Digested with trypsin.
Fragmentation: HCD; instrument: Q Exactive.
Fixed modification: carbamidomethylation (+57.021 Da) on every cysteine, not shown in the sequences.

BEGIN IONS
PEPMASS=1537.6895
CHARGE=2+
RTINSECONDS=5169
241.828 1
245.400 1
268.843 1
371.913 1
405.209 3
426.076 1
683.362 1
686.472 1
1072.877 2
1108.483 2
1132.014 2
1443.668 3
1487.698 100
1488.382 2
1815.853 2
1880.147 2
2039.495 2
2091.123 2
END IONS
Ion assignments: -
Best candidate: unidentified
Observed mass: 3073.364 Da